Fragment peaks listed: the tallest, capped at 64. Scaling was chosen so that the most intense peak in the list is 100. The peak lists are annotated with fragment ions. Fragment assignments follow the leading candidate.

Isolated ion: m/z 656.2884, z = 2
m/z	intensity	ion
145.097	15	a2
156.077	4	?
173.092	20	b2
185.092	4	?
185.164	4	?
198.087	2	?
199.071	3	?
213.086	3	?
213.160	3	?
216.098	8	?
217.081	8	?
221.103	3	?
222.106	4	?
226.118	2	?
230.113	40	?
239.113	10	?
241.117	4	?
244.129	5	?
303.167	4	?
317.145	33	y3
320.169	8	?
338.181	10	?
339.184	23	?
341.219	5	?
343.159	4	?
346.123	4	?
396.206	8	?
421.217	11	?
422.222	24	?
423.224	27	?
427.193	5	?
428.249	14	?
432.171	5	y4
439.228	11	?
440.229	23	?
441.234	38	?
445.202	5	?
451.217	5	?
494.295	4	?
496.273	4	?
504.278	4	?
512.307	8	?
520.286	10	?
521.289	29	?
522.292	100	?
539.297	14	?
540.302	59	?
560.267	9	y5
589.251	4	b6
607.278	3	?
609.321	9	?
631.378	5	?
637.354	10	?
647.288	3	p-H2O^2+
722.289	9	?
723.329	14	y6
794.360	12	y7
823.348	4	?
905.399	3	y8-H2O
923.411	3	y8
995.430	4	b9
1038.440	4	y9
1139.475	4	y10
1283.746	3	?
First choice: TATDEAYKDPSN, probability 0.98
PTMs: none
Formula: C54H82N14O24
From protein: Spectrin alpha chain, non-erythrocytic 1 (SPTAN1, Q13813)
Organism: Homo sapiens
Observed mass: 1310.562 Da
Peptide ends: one end was not made by the enzyme

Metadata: Sample species: Homo sapiens. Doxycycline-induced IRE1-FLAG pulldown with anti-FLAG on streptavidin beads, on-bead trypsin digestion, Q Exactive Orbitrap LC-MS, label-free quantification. Sample conditions: strain: LS174T; material: colon epithelial cell line. Digest: trypsin. These spectra were measured on Q Exactive. The software merged each recognised isotope cluster into one peak at charge 1.